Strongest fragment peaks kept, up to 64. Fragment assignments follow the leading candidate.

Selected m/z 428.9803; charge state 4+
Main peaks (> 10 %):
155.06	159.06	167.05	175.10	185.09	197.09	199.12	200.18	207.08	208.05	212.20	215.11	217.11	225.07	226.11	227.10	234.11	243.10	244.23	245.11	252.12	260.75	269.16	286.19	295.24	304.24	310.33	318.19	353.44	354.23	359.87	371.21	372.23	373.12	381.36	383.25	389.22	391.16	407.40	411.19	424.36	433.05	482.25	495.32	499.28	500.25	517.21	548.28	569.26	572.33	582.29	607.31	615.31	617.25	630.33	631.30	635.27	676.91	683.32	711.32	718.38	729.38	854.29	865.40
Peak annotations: 155.06 (y1 +K[Label:13C(6)15N(2)]), 212.20 (y2 +G), 269.16 (y3 +G), 495.32 (y5 +PE), 718.38 (y7 +GR[Label:13C(6)15N(4)]), 359.87 (y7^2), 865.40 (y8 +F), 225.07 (b2 +SH), 391.16 (b3 +R[Label:13C(6)15N(4)]), 635.27 (b5 +PF), 318.19 (b5^2), 252.12 (y3-17), 207.08 (b2-18), 617.25 (b5-18), 197.09 (a2), 607.31 (a5)
Top candidate: SHR[Label:13C(6)15N(4)]PFVNFGR[Label:13C(6)15N(4)]PEGGK[Label:13C(6)15N(2)] 99%
Mods: a heavy SILAC label on R3, a heavy SILAC label on R10 and a heavy SILAC label on K15
Formula: C57[13C]18H113N15[15N]10O20
Theoretical neutral mass: 1711.8901 Da
Mass error: +1.2 ppm
From protein: RNA-binding protein 12B (RBM12B, Q8IXT5)
Position in protein: 881-895
Order not shown by the fragments: S1-H2, P4-F5, V6-N7, G9-R10, P11-E12

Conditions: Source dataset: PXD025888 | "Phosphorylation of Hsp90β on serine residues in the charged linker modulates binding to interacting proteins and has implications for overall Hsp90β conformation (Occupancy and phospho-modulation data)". Organism: Homo sapiens. The mass spectrometer used for acquisition was Orbitrap Fusion. Fragment m/z values are accurate only to about 0.5.